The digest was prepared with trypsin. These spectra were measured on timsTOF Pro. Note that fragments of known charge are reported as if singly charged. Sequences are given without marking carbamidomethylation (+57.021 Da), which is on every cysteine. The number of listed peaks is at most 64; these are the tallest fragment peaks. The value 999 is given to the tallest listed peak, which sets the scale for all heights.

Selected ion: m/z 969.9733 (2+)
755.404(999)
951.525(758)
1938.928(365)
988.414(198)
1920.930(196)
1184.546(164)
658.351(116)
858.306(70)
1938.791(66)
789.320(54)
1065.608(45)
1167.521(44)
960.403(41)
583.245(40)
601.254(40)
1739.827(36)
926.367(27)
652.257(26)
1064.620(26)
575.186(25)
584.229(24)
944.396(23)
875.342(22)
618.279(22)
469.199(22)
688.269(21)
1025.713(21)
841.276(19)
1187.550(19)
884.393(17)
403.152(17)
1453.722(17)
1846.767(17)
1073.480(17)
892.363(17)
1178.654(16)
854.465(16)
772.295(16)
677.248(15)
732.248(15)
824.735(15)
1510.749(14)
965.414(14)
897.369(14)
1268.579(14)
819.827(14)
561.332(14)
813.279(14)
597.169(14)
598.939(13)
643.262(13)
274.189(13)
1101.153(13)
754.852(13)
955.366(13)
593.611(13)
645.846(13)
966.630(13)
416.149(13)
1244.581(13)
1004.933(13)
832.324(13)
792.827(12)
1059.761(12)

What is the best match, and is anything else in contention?
1) QATQGDCNIPVPPATDVR (0.99)

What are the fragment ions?
274.189 is y2, 469.199 is b5-17, 583.245 is b6-18, 584.229 is b6-17, 601.254 is b6, 658.351 is y6, 755.404 is y7, 854.465 is y8, 858.306 is b8-17, 875.342 is b8, 951.525 is y9, 988.414 is b9, 1064.620 is y10, 1167.521 is b11-17, 1178.654 is y11, 1184.546 is b11, 1453.722 is y13, 1510.749 is y14, 1739.827 is y16, 1938.928 is prec